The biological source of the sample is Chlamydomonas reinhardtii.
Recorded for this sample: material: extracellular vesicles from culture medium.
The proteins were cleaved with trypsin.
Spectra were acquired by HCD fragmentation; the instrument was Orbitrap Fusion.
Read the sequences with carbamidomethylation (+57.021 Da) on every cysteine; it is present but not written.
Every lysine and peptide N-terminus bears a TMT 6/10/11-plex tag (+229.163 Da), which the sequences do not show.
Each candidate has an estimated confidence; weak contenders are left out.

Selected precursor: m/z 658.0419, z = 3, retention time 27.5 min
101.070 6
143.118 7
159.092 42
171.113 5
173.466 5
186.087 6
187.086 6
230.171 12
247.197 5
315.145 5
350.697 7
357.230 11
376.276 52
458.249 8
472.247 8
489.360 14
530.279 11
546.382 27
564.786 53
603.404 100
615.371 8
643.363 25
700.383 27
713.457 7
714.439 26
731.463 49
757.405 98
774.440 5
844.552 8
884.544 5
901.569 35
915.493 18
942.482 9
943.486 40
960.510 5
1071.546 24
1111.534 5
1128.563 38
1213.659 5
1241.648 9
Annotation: 376.276 [y(1)], 489.360 [y(2)], 546.382 [y(3)], 603.404 [y(4)], 731.463 [y(5)], 844.552 [y(6)], 901.569 [y(7)], 530.279 [b(4)], 643.363 [b(5)], 700.383 [b(6)], 757.405 [b(7)], 943.486 [b(8)], 1071.546 [b(9)], 1128.563 [b(10)], 1241.648 [b(11)], 714.439 [y(5)-NH3], 884.544 [y(7)-NH3], 1111.534 [b(10)-NH3], 615.371 [a(5)], 915.493 [a(8)], 1213.659 [a(11)], 143.118 [internal GL-CO], 171.113 [internal GL], 186.087 [internal QG], 315.145 [internal WQ], 101.070 [immonium Q], 159.092 [immonium W], 230.171 [tag ion]
Top hit: EGGGLGGWQGLQGGLK (prob. 0.99)
Molecular formula: C82[13C]8H144N22[15N]2O25 | Precursor mass error: +4.8 ppm | From protein: Intraflagellar transport protein 22 (FAP9, A8HME3) | Location: 127-142 | Species: Chlamydomonas reinhardtii | Precursor neutral mass: 1971.104 Da